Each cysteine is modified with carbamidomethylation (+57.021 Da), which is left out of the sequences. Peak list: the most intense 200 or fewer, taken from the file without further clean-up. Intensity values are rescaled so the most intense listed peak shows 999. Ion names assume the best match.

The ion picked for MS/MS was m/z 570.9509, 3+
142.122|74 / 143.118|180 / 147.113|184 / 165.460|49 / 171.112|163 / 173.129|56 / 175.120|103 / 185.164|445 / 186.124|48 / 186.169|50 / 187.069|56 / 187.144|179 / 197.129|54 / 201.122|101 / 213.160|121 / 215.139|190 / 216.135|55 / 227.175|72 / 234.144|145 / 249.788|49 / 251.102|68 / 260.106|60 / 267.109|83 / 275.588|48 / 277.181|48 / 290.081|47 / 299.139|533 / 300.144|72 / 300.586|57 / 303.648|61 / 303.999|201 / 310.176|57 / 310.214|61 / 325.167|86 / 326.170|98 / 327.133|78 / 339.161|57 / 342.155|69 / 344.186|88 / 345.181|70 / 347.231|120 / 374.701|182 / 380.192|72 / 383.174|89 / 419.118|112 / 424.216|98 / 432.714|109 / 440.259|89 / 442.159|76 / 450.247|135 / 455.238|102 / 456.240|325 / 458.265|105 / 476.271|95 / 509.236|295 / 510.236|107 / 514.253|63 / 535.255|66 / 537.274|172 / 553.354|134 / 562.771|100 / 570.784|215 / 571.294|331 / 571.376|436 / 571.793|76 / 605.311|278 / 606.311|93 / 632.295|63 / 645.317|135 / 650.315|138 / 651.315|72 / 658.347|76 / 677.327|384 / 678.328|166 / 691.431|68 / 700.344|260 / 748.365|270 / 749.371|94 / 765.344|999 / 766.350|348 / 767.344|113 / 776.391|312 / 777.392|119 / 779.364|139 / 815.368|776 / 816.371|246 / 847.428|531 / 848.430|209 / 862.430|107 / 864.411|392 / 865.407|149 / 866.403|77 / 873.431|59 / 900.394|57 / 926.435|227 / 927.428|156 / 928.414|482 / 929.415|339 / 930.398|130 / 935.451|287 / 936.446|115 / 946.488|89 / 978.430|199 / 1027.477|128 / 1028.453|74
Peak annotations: 765.344 = y6; 847.428 = b8; 864.411 = y7; 677.327 = b6; 766.350 = y6 isotope; 776.391 = b7; 509.236 = b4; 935.451 = y8; 605.311 = y5; 848.430 = b8 isotope; 215.139 = a2; 147.113 = y1; 678.328 = b6 isotope; 865.407 = y7 isotope; 234.144 = y2; 347.231 = y3; 777.392 = b7 isotope; 936.446 = y8 isotope; 432.714 = y7(2+); 510.236 = b4 isotope; 458.265 = y4-H2O; 424.216 = b8(2+); 476.271 = y4; 606.311 = y5 isotope; 946.488 = b9; 383.174 = y6(2+); 380.192 = b3; 303.648 = b5(2+); 339.161 = b6(2+); 216.135 = y2-H2O
Suggested sequence: LEHEPAVAVCEELSK (99%)
Calculated monoisotopic mass: 1709.8294 Da | Mass error: +0.8 ppm | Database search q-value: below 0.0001 | Source protein: A-kinase anchoring protein 12 (AKAP12, A0A3Q1MSB2) | Protein positions: 1320-1334 | Species: Bos taurus | Measured neutral mass: 1709.831 Da | Residues the ladder does not order: L1-H3
Further peaks fit a co-eluting peptide: YYDYSGAFR (2+), giving 175.120 = y1; 327.133 = b2; 442.159 = b3; 450.247 = y4; 537.274 = y5; 700.344 = y6; 815.368 = y7; 978.430 = y8

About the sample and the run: Sample species: Bos taurus. Protease: trypsin. How were the spectra acquired? On Q Exactive HF, using HCD.